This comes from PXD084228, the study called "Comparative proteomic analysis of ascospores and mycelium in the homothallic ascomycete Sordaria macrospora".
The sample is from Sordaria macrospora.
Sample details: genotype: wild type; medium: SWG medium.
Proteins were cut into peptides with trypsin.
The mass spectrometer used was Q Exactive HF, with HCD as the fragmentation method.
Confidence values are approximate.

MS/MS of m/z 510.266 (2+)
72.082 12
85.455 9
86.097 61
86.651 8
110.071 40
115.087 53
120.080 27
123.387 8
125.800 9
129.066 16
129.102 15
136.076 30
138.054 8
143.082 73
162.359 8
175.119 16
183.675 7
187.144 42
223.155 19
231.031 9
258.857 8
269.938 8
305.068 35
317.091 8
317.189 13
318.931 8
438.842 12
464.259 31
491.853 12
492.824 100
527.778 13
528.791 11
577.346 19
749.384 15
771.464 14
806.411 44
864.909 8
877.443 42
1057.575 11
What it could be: {"AAAGGDLFAAR": 0.99}
PTMs: none
Molecular formula: C44H70N14O14
Theoretical neutral mass: 1018.5196 Da
Order not shown by the fragments: G5-D6
Peak labels: 86.097 [immonium L/I]; 115.087 [a2+]; 120.080 [immonium F]; 129.066 [int(AG)]; 143.082 [b2+]; 175.119 [y1+]; 317.189 [y3+]; 464.259 [y4+]; 577.346 [y5+]; 749.384 [y7+]; 806.411 [y8+]; 877.443 [y9+]